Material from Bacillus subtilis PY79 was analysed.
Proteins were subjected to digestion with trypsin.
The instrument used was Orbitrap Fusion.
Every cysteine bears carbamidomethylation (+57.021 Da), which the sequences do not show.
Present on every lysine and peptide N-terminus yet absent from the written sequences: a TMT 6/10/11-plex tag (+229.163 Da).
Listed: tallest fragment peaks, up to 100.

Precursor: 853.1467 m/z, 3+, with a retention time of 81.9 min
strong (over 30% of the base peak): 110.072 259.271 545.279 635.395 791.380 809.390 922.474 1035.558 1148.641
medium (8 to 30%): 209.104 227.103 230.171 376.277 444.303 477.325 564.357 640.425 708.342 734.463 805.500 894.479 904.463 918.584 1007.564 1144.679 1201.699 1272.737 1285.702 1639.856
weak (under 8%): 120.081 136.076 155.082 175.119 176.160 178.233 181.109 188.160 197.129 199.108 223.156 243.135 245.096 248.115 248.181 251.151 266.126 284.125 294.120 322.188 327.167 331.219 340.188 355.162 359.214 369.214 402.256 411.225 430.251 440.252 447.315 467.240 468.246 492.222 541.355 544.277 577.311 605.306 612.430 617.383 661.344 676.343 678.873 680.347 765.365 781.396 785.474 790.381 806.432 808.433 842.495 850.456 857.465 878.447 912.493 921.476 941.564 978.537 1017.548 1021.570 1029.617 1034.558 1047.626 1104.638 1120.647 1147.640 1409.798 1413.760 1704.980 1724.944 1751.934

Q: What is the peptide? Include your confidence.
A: EADYTLLLHAGPEIAVASTK
ID confidence: 99%

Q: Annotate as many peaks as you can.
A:
ion	m/z
b_6	922.474
b_7	1035.558
b_5	809.390
imm. H	110.072
b_8	1148.641
b_5-18	791.380
b_3	545.279
y_4	635.395
cleaved tag	230.171
y_6	805.500
b_6-18	904.463
y_3	564.357
y_5	734.463
y_10	1201.699
y_1	376.277
b_4	708.342
a_6	894.479
y_9	1144.679
b_9	1285.702
y_2	477.325
y_11	1272.737
int. HA	209.104
y_7	918.584
b_13	1639.856
int. PE	227.103
a_7	1007.564
a_1	331.219
imm. Y	136.076
b_1	359.214
b_11	1413.760
a_5	781.396
y_12	1409.798
int. GPE	284.125
int. LHA	322.188
int. PEI	340.188
int. LH	251.151
int. HA-28	181.109
b_2	430.251
a_8	1120.647
int. AGPE	355.162
b_10^2+	678.873
int. HAG	266.126
int. PE-28	199.108
int. LH-28	223.156
y_8	1047.626
int. PEIA	411.225
b_15^2+	912.493
a_4	680.347
int. GP	155.082
y_8-18	1029.617
y_4-18	617.383
b_7-18	1017.548
a_2	402.256
int. EI	243.135

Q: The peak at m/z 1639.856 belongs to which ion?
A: m/z 1639.856 is identified as b_13, representing the first 13 residues (EADYTLLLHAGPE), charge 1+.

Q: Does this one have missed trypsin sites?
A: No.

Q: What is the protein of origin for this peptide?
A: Glutamine--fructose-6-phosphate aminotransferase [isomerizing] (glmS, P0CI73), residues 381 to 400.

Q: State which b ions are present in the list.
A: b1, b2, b3, b4, b5, b6, b7, b8, b9, b10, b11, b13 and b15.